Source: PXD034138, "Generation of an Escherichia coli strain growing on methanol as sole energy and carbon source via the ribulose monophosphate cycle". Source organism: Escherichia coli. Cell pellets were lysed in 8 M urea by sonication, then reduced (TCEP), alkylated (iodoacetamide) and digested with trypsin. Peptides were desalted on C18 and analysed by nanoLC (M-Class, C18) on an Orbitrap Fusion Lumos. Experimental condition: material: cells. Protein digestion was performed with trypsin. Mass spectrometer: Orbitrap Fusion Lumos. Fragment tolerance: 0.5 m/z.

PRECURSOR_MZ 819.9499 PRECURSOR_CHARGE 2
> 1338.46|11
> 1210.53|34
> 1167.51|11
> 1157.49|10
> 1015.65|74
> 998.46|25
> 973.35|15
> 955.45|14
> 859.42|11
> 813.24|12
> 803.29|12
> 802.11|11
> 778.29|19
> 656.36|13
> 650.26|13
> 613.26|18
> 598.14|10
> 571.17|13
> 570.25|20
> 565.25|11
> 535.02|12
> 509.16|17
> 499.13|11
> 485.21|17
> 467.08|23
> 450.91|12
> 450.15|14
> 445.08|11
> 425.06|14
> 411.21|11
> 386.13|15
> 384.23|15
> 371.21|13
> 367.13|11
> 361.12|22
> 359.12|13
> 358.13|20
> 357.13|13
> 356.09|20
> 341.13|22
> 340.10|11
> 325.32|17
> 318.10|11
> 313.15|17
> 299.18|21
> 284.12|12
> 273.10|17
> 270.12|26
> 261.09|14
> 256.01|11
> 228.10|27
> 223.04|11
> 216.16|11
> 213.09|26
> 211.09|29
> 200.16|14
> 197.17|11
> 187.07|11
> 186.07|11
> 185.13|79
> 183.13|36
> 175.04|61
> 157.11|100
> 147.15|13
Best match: ALVGAPDGSQIIRGER
Estimated confidence: 90%
Competing matches: nothing close
PTMs: none
Formula: C69H119N23O23
Matched intensity: 39%
Backbone bonds with an ion: 7 of 15
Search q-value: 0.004
From protein: Porphobilinogen deaminase (hemC, Q8XAP3)
Residues: 261-276
Residues whose order the peaks leave open: A1-L2, A5-P6, G8-R13, G14-E15
Matched peaks:
> 1338.46|11 ?
> 1210.53|34 y11-NH3
> 1167.51|11 ?
> 1157.49|10 ?
> 1015.65|74 y9
> 998.46|25 y9-NH3
> 973.35|15 ?
> 955.45|14 ?
> 859.42|11 ?
> 813.24|12 ?
> 803.29|12 ?
> 802.11|11 ?
> 778.29|19 ?
> 656.36|13 ?
> 650.26|13 ?
> 613.26|18 y5-NH3
> 598.14|10 ?
> 571.17|13 ?
> 570.25|20 ?
> 565.25|11 ?
> 535.02|12 ?
> 509.16|17 b6
> 499.13|11 ?
> 485.21|17 ?
> 467.08|23 ?
> 450.91|12 ?
> 450.15|14 ?
> 445.08|11 ?
> 425.06|14 ?
> 411.21|11 ?
> 386.13|15 ?
> 384.23|15 a5
> 371.21|13 ?
> 367.13|11 ?
> 361.12|22 y3
> 359.12|13 ?
> 358.13|20 ?
> 357.13|13 ?
> 356.09|20 ?
> 341.13|22 b4
> 340.10|11 ?
> 325.32|17 ?
> 318.10|11 ?
> 313.15|17 a4
> 299.18|21 ?
> 284.12|12 b3
> 273.10|17 ?
> 270.12|26 ?
> 261.09|14 ?
> 256.01|11 ?
> 228.10|27 ?
> 223.04|11 ?
> 216.16|11 ?
> 213.09|26 ?
> 211.09|29 ?
> 200.16|14 ?
> 197.17|11 ?
> 187.07|11 ?
> 186.07|11 ?
> 185.13|79 b2
> 183.13|36 ?
> 175.04|61 y1
> 157.11|100 a2
> 147.15|13 ?